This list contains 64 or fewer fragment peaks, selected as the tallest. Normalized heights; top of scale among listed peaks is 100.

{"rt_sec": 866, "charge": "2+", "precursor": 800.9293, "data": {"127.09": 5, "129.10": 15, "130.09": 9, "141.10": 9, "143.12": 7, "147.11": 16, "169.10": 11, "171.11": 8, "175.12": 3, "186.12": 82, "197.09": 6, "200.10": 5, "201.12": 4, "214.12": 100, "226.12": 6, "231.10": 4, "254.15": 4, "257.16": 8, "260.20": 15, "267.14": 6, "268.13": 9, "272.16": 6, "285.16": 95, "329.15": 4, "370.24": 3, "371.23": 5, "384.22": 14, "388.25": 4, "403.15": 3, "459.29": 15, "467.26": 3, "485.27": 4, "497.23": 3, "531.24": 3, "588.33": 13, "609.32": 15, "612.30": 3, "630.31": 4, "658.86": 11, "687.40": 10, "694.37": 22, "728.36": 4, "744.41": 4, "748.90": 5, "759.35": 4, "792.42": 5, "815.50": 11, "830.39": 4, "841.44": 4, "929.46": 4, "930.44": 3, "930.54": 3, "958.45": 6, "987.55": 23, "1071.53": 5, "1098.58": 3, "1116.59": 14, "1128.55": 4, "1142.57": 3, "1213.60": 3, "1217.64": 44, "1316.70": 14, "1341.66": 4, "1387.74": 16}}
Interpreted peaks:
- y1-H2O, 129.10
- y1-NH3, 130.09
- int. VA-CO, 143.12
- y1, 147.11
- int. VA, 171.11
- a2, 186.12
- b2-NH3, 197.09
- int. AQ, 200.10
- int. VT, 201.12
- b2, 214.12
- int. TE, 231.10
- int. AVT-H2O, 254.15
- a3, 257.16
- y2, 260.20
- b3-H2O, 267.14
- b3-NH3, 268.13
- int. AVT, 272.16
- b3, 285.16
- int. EAQ, 329.15
- y3-H2O, 370.24
- y3-NH3, 371.23
- b4, 384.22
- y3, 388.25
- int. TEGD, 403.15
- y4, 459.29
- b5-H2O, 467.26
- b5, 485.27
- y5, 588.33
- y11²⁺, 609.32
- y12²⁺, 658.86
- y6, 687.40
- y13²⁺, 694.37
- p-NH3²⁺, 792.42
- y7, 815.50
- y9, 987.55
- y10-H2O, 1098.58
- y10, 1116.59
- b11, 1142.57
- b12, 1213.60
- y11, 1217.64
- y12, 1316.70
- b13, 1341.66
- y13, 1387.74
First choice: NVAVTEGDKVEAQLK, likely or NVAVTEGDKVEAQIK, long shot
Leucine and isoleucine cannot be told apart here.
Precursor neutral mass: 1599.844 Da

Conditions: Peptides were produced with trypsin as the protease. Precursors were fragmented using HCD; instrument: Q Exactive.